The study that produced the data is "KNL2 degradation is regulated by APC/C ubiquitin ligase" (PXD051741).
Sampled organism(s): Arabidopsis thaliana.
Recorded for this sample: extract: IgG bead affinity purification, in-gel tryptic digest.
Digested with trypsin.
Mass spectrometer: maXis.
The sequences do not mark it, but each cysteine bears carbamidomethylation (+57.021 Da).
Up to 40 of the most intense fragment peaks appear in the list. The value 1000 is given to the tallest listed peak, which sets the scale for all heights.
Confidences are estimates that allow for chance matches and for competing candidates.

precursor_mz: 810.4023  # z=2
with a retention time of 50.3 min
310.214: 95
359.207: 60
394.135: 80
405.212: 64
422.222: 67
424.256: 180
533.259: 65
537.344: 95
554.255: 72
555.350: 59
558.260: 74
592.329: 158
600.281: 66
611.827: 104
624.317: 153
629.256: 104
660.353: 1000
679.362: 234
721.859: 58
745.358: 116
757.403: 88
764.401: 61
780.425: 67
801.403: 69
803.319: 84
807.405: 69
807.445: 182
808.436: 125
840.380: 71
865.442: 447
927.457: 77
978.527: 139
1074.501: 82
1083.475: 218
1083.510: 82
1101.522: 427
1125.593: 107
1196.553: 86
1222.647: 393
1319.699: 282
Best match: FDAVLDTIGGPETER
P(correct): 90%
Also possible: none
PTMs: none
Calculated monoisotopic mass: 1618.7839 Da
Precursor mass error: +3.8 ppm
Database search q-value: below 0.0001
Residues whose order the peaks leave open: F1-D2, A3-L5, D6-I8, G9-E12, T13-R15
Peak identities: 405.21: y3, 679.36: y13^2, 745.36: y7, 801.40: p-H2O^2, 1074.50: y10